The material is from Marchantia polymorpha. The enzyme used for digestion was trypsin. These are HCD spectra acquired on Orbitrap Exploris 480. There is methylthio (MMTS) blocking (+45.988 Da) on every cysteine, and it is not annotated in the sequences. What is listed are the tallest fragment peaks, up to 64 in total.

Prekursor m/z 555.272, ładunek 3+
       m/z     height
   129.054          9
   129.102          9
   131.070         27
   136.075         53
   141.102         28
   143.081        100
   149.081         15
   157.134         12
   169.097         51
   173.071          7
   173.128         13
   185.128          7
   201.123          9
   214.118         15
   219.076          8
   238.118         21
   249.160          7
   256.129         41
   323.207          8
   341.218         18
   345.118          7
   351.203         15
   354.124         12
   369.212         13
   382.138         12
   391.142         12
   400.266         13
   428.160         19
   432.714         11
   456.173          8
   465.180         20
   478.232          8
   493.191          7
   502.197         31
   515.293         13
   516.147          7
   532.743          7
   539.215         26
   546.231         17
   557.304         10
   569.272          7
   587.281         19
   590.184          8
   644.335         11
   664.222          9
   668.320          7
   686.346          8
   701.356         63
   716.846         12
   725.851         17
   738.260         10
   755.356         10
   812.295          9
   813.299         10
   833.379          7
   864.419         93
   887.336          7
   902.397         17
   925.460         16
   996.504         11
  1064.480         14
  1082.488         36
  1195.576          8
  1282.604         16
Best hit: AAAPASIW[Dioxidation]YGEDRPK (90%)
Calculated monoisotopic mass: 1662.8002 Da | Cleavages seen: 10 of 14 | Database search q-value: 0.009 | Protein: Chlorophyll a-b binding protein, chloroplastic (AXG93_3698s1160, A0A176VXF1) | Position in protein: 42-56 | Protein's organism: Marchantia polymorpha | Order not shown by the fragments: P4-A5, R13-K15
Ions assigned: y1-H2O (129.102), immonium Y (136.075), internal AP-CO (141.102), b2 (143.081), internal AP (169.097), internal SI-CO (173.128), internal SI (201.123), b3 (214.118), internal PAS-H2O (238.118), internal PAS (256.129), internal PASI (369.212), internal W[Dioxidation]Y (382.138), y3 (400.266), y7²⁺ (432.714), y4 (515.293), y8-H2O²⁺ (532.743), internal PASIW[Dioxidation] (587.281), y5 (644.335), y11-H2O²⁺ (668.320), y6 (701.356), y12-H2O²⁺ (716.846), y12²⁺ (725.851), y7 (864.419), y8-H2O (1064.480), y8 (1082.488), y9 (1195.576), y10 (1282.604)